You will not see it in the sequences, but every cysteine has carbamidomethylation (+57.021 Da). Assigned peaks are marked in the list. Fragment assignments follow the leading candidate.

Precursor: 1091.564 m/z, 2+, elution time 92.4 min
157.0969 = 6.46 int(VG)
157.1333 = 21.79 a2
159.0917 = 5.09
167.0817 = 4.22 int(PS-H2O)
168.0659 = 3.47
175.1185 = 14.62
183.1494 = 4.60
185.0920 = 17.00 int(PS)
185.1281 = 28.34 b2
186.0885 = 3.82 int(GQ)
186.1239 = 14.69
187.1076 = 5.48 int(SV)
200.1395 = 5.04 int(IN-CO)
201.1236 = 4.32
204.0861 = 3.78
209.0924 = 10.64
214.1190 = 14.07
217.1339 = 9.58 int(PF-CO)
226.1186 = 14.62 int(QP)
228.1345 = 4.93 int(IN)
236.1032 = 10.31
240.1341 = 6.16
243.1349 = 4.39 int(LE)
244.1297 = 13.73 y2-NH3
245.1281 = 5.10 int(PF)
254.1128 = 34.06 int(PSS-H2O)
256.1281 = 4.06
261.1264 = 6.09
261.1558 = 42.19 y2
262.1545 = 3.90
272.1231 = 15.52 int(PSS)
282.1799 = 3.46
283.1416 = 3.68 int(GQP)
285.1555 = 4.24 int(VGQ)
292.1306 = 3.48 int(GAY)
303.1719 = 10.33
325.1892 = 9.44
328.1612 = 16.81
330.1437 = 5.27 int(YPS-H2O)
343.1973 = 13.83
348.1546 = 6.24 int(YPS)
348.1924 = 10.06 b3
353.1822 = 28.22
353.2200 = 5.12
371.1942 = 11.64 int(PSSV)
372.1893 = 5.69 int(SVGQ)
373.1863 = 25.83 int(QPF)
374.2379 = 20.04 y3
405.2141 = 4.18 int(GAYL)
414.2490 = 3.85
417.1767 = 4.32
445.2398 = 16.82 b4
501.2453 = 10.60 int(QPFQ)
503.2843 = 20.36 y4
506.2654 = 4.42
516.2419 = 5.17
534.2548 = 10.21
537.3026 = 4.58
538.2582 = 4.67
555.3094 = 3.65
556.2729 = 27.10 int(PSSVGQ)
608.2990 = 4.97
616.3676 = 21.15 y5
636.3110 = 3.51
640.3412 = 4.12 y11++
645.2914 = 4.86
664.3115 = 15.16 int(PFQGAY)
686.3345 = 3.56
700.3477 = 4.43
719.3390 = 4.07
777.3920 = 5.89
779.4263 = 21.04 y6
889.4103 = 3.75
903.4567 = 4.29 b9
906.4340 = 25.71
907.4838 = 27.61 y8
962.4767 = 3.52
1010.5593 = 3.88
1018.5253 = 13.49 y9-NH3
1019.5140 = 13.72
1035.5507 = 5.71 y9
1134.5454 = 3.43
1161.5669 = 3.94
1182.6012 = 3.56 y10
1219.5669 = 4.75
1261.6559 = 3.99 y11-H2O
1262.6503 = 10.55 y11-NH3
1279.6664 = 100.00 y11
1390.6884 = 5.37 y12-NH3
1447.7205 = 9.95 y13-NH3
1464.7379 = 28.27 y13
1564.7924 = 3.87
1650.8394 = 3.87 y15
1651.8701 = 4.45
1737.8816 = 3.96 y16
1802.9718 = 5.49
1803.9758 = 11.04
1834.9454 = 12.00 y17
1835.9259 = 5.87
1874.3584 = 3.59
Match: ALYPSSVGQPFQGAYLEINK (confidence 99%)
PTMs: none
Chemical formula: C101H152N24O30
Calculated monoisotopic mass: 2181.1106 Da
Explained intensity: 66%
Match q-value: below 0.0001
Observed mass: 2181.113 Da

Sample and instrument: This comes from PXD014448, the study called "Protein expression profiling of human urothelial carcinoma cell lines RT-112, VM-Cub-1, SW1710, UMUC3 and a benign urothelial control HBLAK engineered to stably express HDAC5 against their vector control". Sample source (organism): Homo sapiens. The sample: strain: RT-112; material: cultured cells; genotype: empty vector control; health: urothelial carcinoma; medium: DMEM GlutaMAX with 10% fetal calf serum. The protease here was trypsin. Mass spectrometer Q Exactive, fragmentation HCD.